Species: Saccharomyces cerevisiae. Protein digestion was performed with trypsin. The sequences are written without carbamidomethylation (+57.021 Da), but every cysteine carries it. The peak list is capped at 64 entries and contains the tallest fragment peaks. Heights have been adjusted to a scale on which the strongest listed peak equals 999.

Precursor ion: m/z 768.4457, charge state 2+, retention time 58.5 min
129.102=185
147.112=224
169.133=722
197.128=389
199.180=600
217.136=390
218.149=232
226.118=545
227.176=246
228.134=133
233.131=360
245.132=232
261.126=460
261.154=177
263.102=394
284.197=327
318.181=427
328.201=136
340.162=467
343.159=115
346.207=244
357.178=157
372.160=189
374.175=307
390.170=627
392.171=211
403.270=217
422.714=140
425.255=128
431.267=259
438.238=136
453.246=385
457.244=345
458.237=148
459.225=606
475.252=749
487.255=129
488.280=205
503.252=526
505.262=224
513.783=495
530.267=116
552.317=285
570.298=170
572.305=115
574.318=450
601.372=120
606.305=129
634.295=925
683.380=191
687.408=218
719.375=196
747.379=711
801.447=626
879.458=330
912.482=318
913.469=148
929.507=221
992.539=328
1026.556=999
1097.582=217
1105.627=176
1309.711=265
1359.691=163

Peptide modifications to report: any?
No, none.

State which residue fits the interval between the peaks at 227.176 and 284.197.
Gap 57.021: glycine (G), residue mass 57.021.

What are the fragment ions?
[(147.112, "y1 +K"), (261.154, "y2 +N"), (488.280, "y4 +NL"), (601.372, "y5 +I"), (879.458, "y7 +YD"), (992.539, "y8 +L"), (1105.627, "y9 +L"), (1309.711, "y11 +GF"), (227.176, "b2 +IL"), (284.197, "b3 +G"), (431.267, "b4 +F"), (129.102, "y1-18"), (199.180, "a2"), (403.270, "a4")]

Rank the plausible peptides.
ILGFLLYDINLNK
Probability correct: 99%

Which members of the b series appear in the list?
b2, b3 and b4.

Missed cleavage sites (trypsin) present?
No.

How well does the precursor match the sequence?
The m/z should be 768.4452 in theory, so the error is +0.6 ppm.

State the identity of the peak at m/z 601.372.
m/z 601.372 is identified as y5, representing the last 5 residues (INLNK), charge 1+.